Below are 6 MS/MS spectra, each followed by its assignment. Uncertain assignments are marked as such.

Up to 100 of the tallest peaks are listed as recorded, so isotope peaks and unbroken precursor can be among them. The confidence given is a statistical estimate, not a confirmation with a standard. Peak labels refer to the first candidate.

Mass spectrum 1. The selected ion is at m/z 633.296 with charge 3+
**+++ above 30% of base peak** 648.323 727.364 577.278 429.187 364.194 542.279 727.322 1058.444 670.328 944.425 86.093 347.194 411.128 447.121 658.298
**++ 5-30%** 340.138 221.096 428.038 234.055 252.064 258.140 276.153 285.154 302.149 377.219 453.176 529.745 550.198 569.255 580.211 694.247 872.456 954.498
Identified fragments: -
Peptide candidates: unknown

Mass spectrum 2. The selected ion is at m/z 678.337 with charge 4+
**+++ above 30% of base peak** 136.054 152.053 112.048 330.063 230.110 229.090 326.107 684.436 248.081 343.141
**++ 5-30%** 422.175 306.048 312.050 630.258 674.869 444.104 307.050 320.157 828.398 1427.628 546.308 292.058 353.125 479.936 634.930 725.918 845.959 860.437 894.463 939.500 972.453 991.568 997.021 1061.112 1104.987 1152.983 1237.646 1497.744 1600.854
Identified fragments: -
Peptide candidates: none found

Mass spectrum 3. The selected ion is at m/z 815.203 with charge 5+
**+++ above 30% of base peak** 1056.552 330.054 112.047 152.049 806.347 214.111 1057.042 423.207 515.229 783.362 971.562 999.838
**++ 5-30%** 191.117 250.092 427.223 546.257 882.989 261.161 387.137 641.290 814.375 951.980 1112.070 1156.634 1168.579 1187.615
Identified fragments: -
Peptide candidates:
- VTITADESTNTAYM[Oxidation]ELSSLRSEDTAVYFC[Carbamidomethyl]AVRVISR - unlikely

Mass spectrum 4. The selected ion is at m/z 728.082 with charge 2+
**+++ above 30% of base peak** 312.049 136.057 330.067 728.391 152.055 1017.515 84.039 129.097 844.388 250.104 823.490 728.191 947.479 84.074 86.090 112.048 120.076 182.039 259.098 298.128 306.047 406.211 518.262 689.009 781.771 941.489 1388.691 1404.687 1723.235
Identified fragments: -
Peptide candidates: none found

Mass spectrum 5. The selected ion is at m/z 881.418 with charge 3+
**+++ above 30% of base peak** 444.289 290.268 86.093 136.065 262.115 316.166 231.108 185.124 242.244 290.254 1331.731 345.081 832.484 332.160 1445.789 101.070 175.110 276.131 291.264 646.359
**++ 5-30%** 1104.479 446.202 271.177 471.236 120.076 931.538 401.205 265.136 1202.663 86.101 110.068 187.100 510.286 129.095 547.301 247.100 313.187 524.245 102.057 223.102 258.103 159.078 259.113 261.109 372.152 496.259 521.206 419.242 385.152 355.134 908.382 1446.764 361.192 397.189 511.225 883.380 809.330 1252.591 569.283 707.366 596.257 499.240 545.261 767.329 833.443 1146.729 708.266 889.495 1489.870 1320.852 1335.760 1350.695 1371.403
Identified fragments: -
Peptide candidates: unassigned

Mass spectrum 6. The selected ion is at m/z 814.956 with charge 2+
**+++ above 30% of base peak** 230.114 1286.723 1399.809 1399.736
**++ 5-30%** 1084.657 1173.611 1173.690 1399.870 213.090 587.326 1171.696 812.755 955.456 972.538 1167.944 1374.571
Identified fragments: -
Peptide candidates: no confident match

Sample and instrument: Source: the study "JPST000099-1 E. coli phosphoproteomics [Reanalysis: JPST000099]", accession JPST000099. Taxon: Escherichia coli. Enzymatic digestion was performed using trypsin. Note that the instrument was TripleTOF 5600.